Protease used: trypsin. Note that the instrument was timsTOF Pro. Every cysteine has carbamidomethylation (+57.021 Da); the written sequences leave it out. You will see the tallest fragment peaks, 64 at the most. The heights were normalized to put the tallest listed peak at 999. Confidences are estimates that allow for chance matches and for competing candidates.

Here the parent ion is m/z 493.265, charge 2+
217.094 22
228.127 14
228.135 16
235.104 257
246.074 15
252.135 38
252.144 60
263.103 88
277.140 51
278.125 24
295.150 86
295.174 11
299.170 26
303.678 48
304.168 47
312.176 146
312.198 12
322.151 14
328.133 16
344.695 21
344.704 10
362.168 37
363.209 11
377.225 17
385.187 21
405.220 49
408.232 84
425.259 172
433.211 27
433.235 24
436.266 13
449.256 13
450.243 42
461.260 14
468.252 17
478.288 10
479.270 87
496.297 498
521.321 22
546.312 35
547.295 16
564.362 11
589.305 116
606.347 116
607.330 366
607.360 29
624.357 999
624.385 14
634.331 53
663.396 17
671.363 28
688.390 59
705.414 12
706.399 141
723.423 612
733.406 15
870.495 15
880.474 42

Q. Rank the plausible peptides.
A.
- DFVQAIHR | very strong

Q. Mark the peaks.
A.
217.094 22 n/a
228.127 14 n/a
228.135 16 internal-VQ
235.104 257 a2
246.074 15 n/a
252.135 38 n/a
252.144 60 n/a
263.103 88 b2
277.140 51 n/a
278.125 24 n/a
295.150 86 y2-NH3
295.174 11 n/a
299.170 26 internal-VQA
303.678 48 n/a
304.168 47 y5-NH3²⁺
312.176 146 y2
312.198 12 n/a
322.151 14 n/a
328.133 16 n/a
344.695 21 n/a
344.704 10 n/a
362.168 37 b3
363.209 11 n/a
377.225 17 n/a
385.187 21 n/a
405.220 49 n/a
408.232 84 y3-NH3
425.259 172 y3
433.211 27 n/a
433.235 24 n/a
436.266 13 n/a
449.256 13 n/a
450.243 42 internal-QAIH
461.260 14 n/a
468.252 17 n/a
478.288 10 y4-H2O
479.270 87 y4-NH3
496.297 498 y4
521.321 22 n/a
546.312 35 n/a
547.295 16 n/a
564.362 11 n/a
589.305 116 n/a
606.347 116 n/a
607.330 366 y5-NH3
607.360 29 n/a
624.357 999 y5
624.385 14 n/a
634.331 53 n/a
663.396 17 n/a
671.363 28 n/a
688.390 59 n/a
705.414 12 n/a
706.399 141 y6-NH3
723.423 612 y6
733.406 15 n/a
870.495 15 y7
880.474 42 n/a

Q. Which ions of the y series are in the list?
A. y2, y3, y4, y5, y6 and y7.

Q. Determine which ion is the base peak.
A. The identity of the m/z 624.357 peak is y5: the last 5 residues (QAIHR), charge 1+.